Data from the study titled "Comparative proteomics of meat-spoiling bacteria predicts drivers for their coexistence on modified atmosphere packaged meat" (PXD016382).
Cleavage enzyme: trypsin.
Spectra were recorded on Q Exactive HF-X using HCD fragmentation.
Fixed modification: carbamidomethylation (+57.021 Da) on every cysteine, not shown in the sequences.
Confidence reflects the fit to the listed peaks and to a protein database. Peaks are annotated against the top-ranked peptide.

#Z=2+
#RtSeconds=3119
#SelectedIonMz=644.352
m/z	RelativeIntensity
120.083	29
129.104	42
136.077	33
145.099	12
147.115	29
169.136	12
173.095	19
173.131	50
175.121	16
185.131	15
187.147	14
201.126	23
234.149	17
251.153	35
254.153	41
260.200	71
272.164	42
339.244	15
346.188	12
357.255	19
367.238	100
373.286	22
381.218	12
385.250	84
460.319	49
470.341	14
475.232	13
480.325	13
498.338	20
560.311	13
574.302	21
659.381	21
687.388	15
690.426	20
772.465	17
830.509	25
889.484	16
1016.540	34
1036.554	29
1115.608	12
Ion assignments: 129.10: y1-H2O, 145.10: a2, 147.12: y1, 173.10: b2, 254.15: b3-H2O, 260.20: y2, 272.16: b3, 560.31: y5, 659.38: y6, 772.47: y7, 1016.54: y9, 1115.61: y10
Rank 1: ATVDELVDNAIK (prob. 99%)
Mods: none
Molecular formula: C55H94N14O21
Matched intensity: 32%
Bonds covered: 7 of 11
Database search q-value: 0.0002
From protein: VOC family protein (RAK27_16720, A0AAW9JXI1)
Position in protein: 86-97
Likely also present: TLDEGQPVEFEIVEGNR [z=3] - 175.12: y1, 346.19: y3, 475.23: y4, 574.30: y5, 687.39: y6